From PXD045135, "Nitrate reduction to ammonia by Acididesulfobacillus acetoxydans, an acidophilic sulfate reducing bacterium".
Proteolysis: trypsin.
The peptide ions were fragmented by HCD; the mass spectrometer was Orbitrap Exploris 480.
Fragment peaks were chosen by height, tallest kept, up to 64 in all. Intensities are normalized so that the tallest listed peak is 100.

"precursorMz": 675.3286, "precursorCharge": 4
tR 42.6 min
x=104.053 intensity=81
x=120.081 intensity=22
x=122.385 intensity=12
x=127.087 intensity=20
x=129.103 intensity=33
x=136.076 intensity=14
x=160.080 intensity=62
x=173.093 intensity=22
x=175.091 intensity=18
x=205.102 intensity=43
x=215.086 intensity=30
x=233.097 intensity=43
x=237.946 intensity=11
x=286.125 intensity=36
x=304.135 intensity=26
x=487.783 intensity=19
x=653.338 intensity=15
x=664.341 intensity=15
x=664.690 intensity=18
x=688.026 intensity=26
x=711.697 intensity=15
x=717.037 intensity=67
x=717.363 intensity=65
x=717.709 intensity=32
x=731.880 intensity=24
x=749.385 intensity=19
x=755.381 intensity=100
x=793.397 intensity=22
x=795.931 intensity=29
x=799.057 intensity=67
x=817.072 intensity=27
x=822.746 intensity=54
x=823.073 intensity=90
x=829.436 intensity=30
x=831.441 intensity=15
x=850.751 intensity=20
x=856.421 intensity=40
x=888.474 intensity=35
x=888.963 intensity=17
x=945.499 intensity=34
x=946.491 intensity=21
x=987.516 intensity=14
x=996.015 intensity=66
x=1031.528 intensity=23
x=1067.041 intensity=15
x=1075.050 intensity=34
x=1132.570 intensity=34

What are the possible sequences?
MTAMDSATNNAKEMIDRLTLAMNR
Confidence: firm, 99%

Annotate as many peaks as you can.
104.053 → immonium M
173.093 → int TA
205.102 → a2
215.086 → b2-H2O
233.097 → b2
286.125 → b3-H2O
304.135 → b3
487.783 → y8++
664.341 → y17+++
688.026 → y18+++
717.037 → y19+++
731.880 → y12++
755.381 → y20+++
795.931 → y13++
799.057 → y21+++
822.746 → y22+++
831.441 → y14++
856.421 → y23+++
888.474 → y15++
945.499 → y16++
987.516 → y17-NH3++
996.015 → y17++
1031.528 → y18++
1075.050 → y19++
1132.570 → y20++

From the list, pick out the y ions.
y8, y12, y13, y14, y15, y16, y17, y18, y19, y20, y21, y22 and y23.

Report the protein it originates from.
ATP synthase gamma chain (atpG, A0A8S0XUT9), residues 237 to 260.

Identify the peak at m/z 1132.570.
The ion y20++ accounts for m/z 1132.570: the last 20 residues (DSATNNAKEMIDRLTLAMNR), charge 2+.

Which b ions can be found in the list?
b2 and b3.